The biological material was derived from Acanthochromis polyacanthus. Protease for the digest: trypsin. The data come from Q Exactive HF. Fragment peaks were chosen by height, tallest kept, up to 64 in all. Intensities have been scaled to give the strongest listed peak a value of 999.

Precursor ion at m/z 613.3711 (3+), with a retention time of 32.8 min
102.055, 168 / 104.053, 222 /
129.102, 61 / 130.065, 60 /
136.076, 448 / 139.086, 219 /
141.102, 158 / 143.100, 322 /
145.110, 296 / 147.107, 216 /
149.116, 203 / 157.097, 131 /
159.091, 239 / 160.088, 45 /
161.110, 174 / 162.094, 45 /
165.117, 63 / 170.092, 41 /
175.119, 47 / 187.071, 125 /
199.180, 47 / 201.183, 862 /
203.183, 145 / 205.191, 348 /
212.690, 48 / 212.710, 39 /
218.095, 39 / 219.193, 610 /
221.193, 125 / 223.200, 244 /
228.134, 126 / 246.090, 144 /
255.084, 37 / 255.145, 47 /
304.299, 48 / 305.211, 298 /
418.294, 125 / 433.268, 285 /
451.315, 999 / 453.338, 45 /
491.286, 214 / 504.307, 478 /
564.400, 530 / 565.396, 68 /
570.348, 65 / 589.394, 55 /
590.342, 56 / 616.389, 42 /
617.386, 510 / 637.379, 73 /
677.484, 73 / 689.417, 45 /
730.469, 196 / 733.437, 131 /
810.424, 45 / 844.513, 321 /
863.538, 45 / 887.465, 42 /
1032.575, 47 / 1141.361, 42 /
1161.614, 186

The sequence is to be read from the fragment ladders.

The precursor appears at m/z 613.3711 with charge 3+; its neutral mass is 1837.091 Da.

y ladder from the C-terminus, baseline water + proton = 19.018:
y1 451.315: +432.297 = K(+304.21)
y2 564.400: +113.085 = L/I
y3 677.484: +113.084 = L/I
y5 863.538: +186.054 = a gap consistent with A + D, or E + G
Mass difference, last y ion to MH+: 974.56 = residues left unassigned

Here is the b series, read from the N-terminus and starting from a proton (1.007):
b1 433.268: +432.261 = Q with the terminal +304.21
b2 504.307: +71.039 = A
b3 617.386: +113.079 = L/I
b4 730.469: +113.083 = L/I
b5 844.513: +114.044 = N
b7 1032.575: +188.062 = a gap consistent with G + M, or S + T
b8 1161.614: +129.039 = E
Gap between the last b ion and the whole peptide (MH+, less water): 658.47 = residues left unassigned

Across the two ladders, b 844.513 to the complement of y 863.538: 131.06 = M
Across the two ladders, b 1032.575 to the complement of y 863.538: 57.01 = G

The spectrum matches (itraq8)-QALINMGEILK(itraq8), whose calculated mass is 1837.096 Da. The steps do not tell L from I, so the letters chosen there are not shown by the ladders.

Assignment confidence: very strong
Identified fragments: {"y1": 451.315, "y2": 564.400, "y3": 677.484, "y5": 863.538, "b1": 433.268, "b2": 504.307, "b3": 617.386, "b4": 730.469, "b5": 844.513, "b7": 1032.575, "b8": 1161.614, "a3": 589.394, "imm(E)": 102.055, "imm(M)": 104.053, "tag ion": 305.211}